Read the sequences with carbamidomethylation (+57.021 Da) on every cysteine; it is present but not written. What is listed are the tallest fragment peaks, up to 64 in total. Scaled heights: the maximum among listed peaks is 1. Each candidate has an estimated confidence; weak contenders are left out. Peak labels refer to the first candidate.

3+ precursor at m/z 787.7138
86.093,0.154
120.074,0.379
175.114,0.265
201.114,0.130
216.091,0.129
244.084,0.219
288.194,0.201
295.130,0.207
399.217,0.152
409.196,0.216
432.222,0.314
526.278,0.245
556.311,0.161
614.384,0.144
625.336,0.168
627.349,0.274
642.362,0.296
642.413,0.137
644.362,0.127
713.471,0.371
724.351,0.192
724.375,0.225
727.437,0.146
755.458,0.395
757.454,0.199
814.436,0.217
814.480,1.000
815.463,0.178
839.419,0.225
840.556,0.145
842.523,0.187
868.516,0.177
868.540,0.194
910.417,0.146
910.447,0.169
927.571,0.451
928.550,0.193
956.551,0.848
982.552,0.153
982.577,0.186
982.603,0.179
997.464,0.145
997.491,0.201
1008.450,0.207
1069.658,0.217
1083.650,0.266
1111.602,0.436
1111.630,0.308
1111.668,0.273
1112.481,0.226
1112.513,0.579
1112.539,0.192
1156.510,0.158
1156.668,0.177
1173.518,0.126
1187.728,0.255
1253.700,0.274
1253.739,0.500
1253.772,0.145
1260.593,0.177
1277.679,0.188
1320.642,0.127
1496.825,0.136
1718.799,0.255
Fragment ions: 1112.513 [y10] | 1718.799 [y16] | 526.278 [b5-H2O] | 724.375 [y6] | 839.419 [y7] | 910.447 [y8] | 997.464 [y9]
ID: ETITVVPGASFFN[+0.9840]SADSFAMIR
Chance of being right: 70%
Measured neutral mass: 2360.120 Da

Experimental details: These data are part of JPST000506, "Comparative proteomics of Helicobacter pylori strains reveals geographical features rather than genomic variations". Conditions of this sample: organism: Helicobacter pylori. The protease used was trypsin.